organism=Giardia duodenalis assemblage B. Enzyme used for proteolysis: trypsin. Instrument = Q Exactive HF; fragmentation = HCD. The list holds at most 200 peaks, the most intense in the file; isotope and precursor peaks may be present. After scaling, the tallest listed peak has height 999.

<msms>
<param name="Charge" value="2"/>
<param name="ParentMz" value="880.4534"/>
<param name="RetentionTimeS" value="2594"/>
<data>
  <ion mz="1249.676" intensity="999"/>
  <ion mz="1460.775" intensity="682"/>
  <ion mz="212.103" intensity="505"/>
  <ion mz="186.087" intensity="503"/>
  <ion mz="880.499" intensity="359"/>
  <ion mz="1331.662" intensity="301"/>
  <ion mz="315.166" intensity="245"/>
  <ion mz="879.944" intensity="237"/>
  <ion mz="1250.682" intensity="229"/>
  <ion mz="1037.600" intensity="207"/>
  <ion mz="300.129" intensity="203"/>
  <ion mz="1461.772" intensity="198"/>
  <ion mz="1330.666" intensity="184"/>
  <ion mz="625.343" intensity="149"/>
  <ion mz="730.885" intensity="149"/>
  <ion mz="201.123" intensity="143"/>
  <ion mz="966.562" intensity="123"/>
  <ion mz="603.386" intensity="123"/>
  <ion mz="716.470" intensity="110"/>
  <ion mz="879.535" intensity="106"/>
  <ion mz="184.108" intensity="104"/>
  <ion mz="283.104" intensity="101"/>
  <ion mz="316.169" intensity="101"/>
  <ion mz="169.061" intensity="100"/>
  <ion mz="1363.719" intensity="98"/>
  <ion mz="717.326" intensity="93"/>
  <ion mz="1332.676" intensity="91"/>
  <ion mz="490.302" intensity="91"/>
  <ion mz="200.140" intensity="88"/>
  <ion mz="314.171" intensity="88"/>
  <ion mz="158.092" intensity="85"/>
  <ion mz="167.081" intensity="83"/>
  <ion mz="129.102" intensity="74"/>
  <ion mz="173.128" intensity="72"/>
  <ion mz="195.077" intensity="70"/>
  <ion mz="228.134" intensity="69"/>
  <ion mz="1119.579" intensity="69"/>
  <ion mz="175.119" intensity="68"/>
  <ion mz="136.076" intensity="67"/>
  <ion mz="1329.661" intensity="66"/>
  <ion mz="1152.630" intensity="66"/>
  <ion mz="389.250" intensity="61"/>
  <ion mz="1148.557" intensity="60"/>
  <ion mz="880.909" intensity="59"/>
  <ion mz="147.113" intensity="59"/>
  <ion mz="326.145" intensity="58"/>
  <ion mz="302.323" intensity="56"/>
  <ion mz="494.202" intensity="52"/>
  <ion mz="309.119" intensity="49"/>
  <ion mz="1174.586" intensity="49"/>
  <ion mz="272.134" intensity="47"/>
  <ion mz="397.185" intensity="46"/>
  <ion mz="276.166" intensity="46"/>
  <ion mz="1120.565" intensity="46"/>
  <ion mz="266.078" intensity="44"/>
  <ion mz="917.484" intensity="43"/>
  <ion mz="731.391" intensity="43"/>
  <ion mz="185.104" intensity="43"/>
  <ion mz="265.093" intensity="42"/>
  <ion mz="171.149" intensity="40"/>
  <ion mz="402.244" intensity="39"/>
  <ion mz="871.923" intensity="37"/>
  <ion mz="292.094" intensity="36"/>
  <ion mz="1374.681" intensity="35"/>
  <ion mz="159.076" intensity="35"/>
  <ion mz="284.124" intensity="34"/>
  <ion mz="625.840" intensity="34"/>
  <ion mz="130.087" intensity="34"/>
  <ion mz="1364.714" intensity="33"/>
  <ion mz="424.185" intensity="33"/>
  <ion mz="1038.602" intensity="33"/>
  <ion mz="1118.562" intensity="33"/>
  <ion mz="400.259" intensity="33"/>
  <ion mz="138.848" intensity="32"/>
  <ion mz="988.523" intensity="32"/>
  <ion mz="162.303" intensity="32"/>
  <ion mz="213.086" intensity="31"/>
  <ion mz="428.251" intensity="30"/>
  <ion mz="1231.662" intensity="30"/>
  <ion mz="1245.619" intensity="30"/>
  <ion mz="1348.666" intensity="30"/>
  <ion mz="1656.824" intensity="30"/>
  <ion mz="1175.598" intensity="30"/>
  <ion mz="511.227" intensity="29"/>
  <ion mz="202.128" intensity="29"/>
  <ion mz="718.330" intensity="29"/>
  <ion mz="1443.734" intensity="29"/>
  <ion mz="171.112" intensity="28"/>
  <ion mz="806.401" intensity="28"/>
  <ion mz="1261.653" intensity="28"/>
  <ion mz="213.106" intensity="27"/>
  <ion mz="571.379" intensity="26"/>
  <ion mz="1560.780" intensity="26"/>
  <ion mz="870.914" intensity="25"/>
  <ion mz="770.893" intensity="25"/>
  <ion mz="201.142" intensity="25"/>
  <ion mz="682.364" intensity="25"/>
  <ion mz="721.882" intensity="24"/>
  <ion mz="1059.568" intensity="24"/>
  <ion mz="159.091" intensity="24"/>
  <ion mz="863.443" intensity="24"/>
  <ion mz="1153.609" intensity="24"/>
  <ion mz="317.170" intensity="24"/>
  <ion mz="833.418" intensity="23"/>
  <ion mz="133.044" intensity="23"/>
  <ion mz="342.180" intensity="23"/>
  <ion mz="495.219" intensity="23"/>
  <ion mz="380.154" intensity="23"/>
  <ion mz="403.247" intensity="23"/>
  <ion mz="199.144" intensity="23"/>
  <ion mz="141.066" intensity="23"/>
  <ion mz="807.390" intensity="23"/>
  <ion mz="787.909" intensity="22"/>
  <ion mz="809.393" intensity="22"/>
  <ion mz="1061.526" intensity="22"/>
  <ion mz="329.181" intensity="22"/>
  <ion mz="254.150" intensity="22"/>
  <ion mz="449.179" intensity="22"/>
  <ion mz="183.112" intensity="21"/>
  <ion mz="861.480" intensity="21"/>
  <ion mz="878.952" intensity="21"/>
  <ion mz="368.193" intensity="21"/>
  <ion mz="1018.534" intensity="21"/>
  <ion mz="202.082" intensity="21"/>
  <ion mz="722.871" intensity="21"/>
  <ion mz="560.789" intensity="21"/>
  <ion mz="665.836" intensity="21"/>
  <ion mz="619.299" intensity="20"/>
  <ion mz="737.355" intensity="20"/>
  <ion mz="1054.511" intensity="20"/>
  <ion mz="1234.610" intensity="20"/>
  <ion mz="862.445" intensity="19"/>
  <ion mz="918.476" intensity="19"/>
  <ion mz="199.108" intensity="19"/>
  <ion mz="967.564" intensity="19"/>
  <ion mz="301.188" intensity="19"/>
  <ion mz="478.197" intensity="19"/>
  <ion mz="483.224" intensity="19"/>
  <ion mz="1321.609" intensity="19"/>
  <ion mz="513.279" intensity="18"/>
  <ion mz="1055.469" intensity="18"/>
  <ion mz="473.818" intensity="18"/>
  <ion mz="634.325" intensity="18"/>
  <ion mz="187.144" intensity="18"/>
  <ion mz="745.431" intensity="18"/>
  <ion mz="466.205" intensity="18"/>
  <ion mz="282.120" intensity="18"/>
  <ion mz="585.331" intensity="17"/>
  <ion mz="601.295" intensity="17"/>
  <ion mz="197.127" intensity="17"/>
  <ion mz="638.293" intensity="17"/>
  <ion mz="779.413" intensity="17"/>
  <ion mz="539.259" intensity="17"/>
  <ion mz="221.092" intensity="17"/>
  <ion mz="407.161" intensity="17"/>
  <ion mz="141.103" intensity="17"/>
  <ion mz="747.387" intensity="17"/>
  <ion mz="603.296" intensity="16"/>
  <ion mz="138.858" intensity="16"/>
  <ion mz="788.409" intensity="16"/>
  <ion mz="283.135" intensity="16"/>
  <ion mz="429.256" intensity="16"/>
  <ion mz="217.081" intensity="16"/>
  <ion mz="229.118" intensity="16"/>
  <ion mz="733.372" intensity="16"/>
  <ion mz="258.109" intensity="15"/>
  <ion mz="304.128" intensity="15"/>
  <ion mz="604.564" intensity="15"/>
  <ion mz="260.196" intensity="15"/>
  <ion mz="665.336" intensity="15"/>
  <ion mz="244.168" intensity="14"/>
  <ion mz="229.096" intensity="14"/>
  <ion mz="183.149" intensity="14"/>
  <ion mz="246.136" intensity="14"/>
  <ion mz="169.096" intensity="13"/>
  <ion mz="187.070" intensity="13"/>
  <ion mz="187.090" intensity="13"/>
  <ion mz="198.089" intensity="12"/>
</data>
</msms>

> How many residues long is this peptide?
The peptide is 16 residues long.

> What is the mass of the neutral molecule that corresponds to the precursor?
(m/z − 1.00728) × 2 = 1758.892 Da.

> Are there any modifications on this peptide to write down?
No, none.

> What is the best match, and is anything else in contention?
NANPNPDASYILTLTR
P(correct): 0.99
Other candidates: none

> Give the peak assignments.
y11 = 1249.676, y13 = 1460.775, internal NP = 212.103, b2 = 186.087, y11 isotope = 1250.682, y9 = 1037.600, b3 = 300.129, y13 isotope = 1461.772, y11++ = 625.343, y13++ = 730.885, y8 = 966.562, y5 = 603.386, y6 = 716.470, internal NP-CO = 184.108, b3-NH3 = 283.104, b2-NH3 = 169.061, y12 = 1363.719, y4 = 490.302, a2 = 158.092, y1 = 175.119, Y immonium = 136.076, y10 = 1152.630, y3 = 389.250, internal NPN = 326.145, b5-NH3 = 494.202, a3 = 272.134, b4 = 397.185, y2 = 276.166, y13++ isotope = 731.391, internal AS = 159.076, internal PDA = 284.124, y11++ isotope = 625.840, y12 isotope = 1364.714, internal PNPD = 424.185, y9 isotope = 1038.602, internal PD = 213.086, y11-H2O = 1231.662, b5 = 511.227, y13-NH3 = 1443.734, internal NP isotope = 213.106, y12++ = 682.364, y13-H2O++ = 721.882, internal PNPDA = 495.219, b4-NH3 = 380.154, internal AS-H2O = 141.066, y14++ = 787.909, y8 isotope = 967.564, b3-H2O = 282.120, y14++ isotope = 788.409, internal DA = 187.070, b2 isotope = 187.090

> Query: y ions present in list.
y1, y2, y3, y4, y5, y6, y8, y9, y10, y11, y12, y13 and y14.

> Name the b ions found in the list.
b2, b3, b4 and b5.